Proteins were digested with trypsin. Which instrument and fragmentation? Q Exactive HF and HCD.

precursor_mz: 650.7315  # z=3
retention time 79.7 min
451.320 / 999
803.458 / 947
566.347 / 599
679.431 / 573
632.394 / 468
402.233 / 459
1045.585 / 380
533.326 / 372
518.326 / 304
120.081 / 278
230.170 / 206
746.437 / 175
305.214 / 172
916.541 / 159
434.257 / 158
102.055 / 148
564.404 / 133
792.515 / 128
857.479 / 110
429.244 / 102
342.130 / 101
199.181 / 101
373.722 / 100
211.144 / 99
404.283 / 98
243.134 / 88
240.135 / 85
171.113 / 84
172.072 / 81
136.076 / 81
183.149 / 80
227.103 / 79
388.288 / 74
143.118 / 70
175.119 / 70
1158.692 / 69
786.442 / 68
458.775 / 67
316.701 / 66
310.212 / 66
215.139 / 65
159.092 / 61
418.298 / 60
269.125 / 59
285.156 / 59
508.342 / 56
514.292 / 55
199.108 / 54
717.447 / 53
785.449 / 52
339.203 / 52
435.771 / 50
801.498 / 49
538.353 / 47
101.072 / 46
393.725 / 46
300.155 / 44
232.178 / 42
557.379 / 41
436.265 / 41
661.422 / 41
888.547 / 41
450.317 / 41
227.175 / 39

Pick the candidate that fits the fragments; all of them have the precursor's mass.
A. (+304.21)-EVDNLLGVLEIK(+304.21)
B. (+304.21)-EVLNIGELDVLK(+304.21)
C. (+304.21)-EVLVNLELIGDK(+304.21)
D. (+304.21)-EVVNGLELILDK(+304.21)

D, peptide (+304.21)-EVVNGLELILDK(+304.21). Matched b and y ions: 6 for A, 4 for B, 4 for C and 11 for D.

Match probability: 99%
Fragment assignments:
mz,ion
451.320,y1
566.347,y2
679.431,y3
792.515,y4
434.257,b1
533.326,b2
632.394,b3
746.437,b4
803.458,b5
916.541,b6
1045.585,b7
661.422,y3-H2O
785.449,b5-H2O
888.547,a6
143.118,int(GL-CO)
171.113,int(GL)
172.072,int(NG)
199.181,int(LI-CO)
215.139,int(LE-CO)
227.175,int(LI)
243.134,int(LE)
285.156,int(NGL)
300.155,int(GLE)
102.055,immonium E
305.214,whole tag